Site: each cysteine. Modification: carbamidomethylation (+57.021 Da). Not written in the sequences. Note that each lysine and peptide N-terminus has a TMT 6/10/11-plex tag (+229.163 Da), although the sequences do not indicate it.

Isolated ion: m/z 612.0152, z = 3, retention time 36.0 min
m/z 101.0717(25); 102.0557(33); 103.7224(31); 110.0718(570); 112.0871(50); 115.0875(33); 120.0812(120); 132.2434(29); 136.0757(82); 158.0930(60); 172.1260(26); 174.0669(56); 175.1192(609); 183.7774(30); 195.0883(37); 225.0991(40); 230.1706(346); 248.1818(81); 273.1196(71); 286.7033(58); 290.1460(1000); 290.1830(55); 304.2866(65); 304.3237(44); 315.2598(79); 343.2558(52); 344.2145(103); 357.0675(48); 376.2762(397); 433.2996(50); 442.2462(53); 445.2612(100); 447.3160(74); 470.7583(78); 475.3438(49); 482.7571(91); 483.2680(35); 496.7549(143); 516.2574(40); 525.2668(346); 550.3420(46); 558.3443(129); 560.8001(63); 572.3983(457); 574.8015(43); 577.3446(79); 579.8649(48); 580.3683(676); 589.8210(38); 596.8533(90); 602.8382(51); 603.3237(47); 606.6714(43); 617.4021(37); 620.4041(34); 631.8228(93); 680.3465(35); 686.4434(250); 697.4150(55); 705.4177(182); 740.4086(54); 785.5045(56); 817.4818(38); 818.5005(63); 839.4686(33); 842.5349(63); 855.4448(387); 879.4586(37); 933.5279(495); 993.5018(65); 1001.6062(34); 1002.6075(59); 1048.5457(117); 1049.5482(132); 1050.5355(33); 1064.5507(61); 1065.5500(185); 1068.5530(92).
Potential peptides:
1. FTVYDHGVNPVK - secure, 99%
Modifications: only the fixed ones
Elemental formula: C80[13C]8H134N18[15N]2O22
Calculated monoisotopic mass: 1833.0191 Da
Matched intensity: 37%
Bond coverage: 8 of 11
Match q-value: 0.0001
From protein: Tubby-like protein (Tulp3, F1M656)
Protein's organism: Rattus norvegicus
Measured neutral mass: 1833.024 Da
Stretches of unproven order: F1-Y4
Explained peaks:
- 376.28: y1+
- 475.34: y2+
- 572.40: y3+
- 286.70: y3++
- 686.44: y4+
- 785.50: y5+
- 842.53: y6+
- 740.41: b4+
- 855.44: b5+
- 496.75: b6++
- 525.27: b7++
- 574.80: b8++
- 631.82: b9++
- 680.35: b10++
- 516.26: b7-H2O++
- 110.07: imm. H
- 120.08: imm. F
- 136.08: imm. Y
- 230.17: cleaved tag

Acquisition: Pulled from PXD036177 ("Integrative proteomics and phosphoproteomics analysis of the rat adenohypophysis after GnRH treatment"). Origin (species): Rattus norvegicus. Recorded for this sample: material: adenohypophysis; multiplexed conditions: negative control and GnRH (gonadorelin) treated. Proteins were digested with trypsin. Note that the data were acquired on Q Exactive HF with HCD fragmentation.